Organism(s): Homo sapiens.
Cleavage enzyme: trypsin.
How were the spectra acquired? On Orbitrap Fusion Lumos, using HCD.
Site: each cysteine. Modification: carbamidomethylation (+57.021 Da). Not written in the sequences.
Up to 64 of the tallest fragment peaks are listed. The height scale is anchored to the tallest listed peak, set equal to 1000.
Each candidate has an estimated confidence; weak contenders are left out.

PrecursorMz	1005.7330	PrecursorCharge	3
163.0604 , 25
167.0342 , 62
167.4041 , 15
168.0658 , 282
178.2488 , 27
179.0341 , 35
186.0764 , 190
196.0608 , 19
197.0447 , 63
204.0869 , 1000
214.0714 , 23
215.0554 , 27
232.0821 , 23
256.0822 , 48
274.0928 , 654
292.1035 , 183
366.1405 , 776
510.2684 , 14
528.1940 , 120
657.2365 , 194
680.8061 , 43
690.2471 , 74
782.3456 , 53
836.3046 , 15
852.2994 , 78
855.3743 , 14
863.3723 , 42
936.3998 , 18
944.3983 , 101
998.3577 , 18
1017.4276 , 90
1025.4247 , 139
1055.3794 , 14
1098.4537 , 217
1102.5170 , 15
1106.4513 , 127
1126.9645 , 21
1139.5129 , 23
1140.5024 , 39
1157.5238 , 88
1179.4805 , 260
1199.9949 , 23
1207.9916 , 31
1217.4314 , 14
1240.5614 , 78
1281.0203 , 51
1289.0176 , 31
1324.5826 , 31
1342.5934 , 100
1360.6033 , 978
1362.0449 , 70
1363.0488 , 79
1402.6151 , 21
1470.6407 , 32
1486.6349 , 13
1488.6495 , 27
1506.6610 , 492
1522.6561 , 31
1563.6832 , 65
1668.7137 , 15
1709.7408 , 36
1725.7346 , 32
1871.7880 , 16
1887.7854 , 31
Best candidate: no reliable match